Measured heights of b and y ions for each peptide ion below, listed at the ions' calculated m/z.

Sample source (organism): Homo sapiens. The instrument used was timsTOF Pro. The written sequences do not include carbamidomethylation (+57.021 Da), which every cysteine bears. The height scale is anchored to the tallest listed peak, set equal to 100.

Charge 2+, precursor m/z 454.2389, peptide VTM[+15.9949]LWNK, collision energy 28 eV
• 261.156, 42 y_2
• 461.243, 33 b_4
• 647.322, 33 b_5
• 707.354, 100 y_5
• 761.365, 34 b_6
• 808.402, 72 y_6

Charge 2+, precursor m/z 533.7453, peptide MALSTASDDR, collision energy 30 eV
• 290.146, 66 y_2
• 403.201, 33 b_4
• 405.173, 29 y_3
• 492.205, 23 y_4
• 563.242, 32 y_5
• 664.290, 100 y_6
• 751.322, 98 y_7
• 864.406, 62 y_8
• 935.443, 27 y_9

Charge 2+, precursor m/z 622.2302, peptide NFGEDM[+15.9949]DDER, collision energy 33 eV
• 262.119, 92 b_2
• 304.162, 70 y_2
• 419.188, 28 y_3
• 534.215, 84 y_4
• 681.251, 39 y_5
• 796.278, 100 y_6
• 925.320, 60 y_7
• 982.342, 74 y_8

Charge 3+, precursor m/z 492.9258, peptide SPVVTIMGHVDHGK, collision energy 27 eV
• 284.160, 29 b_3
• 440.708, 52 y_8²⁺
• 456.220, 40 y_4
• 497.250, 52 y_9²⁺
• 547.774, 53 y_10²⁺
• 555.289, 64 y_5
• 597.308, 56 y_11²⁺
• 646.843, 52 y_12²⁺
• 692.347, 40 y_6
• 749.369, 100 y_7
• 880.409, 78 y_8
• 993.493, 9 y_9
• 1094.541, 67 y_10
• 1193.609, 31 y_11

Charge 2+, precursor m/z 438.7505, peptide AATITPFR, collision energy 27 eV
• 244.129, 62 b_3
• 419.240, 51 y_3
• 520.288, 100 y_4
• 633.372, 38 y_5
• 734.420, 46 y_6
• 805.457, 42 y_7

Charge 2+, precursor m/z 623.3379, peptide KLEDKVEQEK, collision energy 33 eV
• 276.155, 96 y_2
• 486.256, 51 b_4
• 533.257, 42 y_4
• 632.325, 63 y_5
• 713.419, 33 b_6
• 760.420, 47 y_6
• 842.462, 46 b_7
• 875.447, 43 y_7
• 970.520, 24 b_8
• 1004.490, 100 y_8
• 1117.573, 51 y_9

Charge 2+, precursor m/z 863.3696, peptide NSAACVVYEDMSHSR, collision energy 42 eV
• 273.119, 67 b_3
• 399.210, 32 y_3
• 504.187, 46 b_5
• 617.282, 64 y_5
• 702.324, 30 b_7
• 732.309, 48 y_6
• 861.352, 33 y_7
• 1024.415, 100 y_8
• 1123.484, 66 y_9
• 1222.552, 29 y_10
• 1382.583, 19 y_11

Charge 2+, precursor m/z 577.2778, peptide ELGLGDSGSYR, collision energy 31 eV
• 300.155, 31 b_3
• 425.214, 26 y_3
• 482.236, 35 y_4
• 569.268, 21 y_5
• 684.295, 32 y_6
• 741.316, 100 y_7
• 854.400, 28 y_8
• 911.422, 55 y_9
• 1024.506, 19 y_10

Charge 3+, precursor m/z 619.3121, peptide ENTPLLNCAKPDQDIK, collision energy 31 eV
• 260.197, 68 y_2
• 537.766, 79 y_9²⁺
• 571.287, 69 b_10²⁺
• 594.788, 80 y_10²⁺
• 618.309, 72 y_5
• 651.330, 69 y_11²⁺
• 707.872, 97 y_12²⁺
• 715.362, 47 y_6
• 756.398, 58 y_13²⁺
• 806.922, 100 y_14²⁺
• 914.494, 33 y_8
• 1188.568, 26 y_10

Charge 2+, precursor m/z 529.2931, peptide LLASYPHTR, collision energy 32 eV
• 413.226, 27 y_3
• 510.278, 28 y_4
• 760.374, 44 y_6
• 831.411, 100 y_7
• 944.495, 27 y_8

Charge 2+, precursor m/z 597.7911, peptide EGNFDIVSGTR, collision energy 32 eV
• 276.167, 17 y_2
• 301.114, 17 b_3
• 333.188, 20 y_3
• 420.220, 100 y_4
• 519.289, 92 y_5
• 563.210, 16 b_5
• 632.373, 38 y_6
• 676.294, 20 b_6
• 747.400, 60 y_7
• 775.362, 19 b_7
• 894.468, 33 y_8
• 1008.511, 8 y_9
• 1065.532, 22 y_10

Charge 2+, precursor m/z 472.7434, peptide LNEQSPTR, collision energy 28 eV
• 228.134, 27 b_2
• 276.167, 36 y_2
• 357.177, 16 b_3
• 373.219, 39 y_3
• 460.251, 52 y_4
• 572.267, 24 b_5
• 588.310, 100 y_5
• 717.353, 74 y_6
• 831.396, 88 y_7

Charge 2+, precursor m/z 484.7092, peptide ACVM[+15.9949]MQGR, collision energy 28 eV
• 232.075, 92 b_2
• 232.140, 100 y_2
• 360.199, 51 y_3
• 491.239, 59 y_4
• 609.219, 67 b_5
• 638.275, 68 y_5
• 737.343, 73 y_6